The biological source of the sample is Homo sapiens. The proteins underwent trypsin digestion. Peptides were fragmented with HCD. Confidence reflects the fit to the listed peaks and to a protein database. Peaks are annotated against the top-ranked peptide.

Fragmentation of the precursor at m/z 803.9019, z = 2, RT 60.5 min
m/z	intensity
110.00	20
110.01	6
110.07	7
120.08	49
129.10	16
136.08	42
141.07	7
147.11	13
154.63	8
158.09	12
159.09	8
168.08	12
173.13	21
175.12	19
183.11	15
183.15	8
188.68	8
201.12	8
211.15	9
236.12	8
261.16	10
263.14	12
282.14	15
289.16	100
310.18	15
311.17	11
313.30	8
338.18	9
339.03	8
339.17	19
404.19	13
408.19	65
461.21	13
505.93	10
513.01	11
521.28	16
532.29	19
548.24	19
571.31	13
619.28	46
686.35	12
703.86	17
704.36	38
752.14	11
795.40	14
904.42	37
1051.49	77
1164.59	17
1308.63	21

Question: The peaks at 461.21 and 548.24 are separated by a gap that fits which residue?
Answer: The gap amounts to 87.03; the matching residue is serine (S) at residue mass 87.03.

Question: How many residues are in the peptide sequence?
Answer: Number of residues: 16.

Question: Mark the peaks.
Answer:
- y1, 175.12
- y3, 289.16
- y4, 404.19
- y5, 461.21
- y6, 548.24
- y7, 619.28
- y9, 904.42
- y10, 1051.49
- y11, 1164.59
- y13, 1308.63
- b2-H2O, 168.08
- b3-NH3, 282.14
- b4-H2O, 338.18
- b4-NH3, 339.17
- b7-NH3, 686.35
- a2, 158.09
- precursor-NH3 2+, 795.40
- internal SI-CO, 173.13
- internal SI-H2O, 183.11
- internal SI, 201.12
- internal IF, 261.16
- F immonium, 120.08
- W immonium, 159.09

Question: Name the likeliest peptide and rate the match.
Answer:
1. QGLGSIFVWASGN[+0.9840]GGR, 99%

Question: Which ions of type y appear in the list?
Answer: y1, y3, y4, y5, y6, y7, y9, y10, y11 and y13.

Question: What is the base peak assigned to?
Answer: At m/z 289.16: y3, corresponding to the last 3 residues (GGR), charge 1+.

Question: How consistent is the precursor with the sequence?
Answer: Theory gives m/z 803.9023; the error is then -0.4 ppm.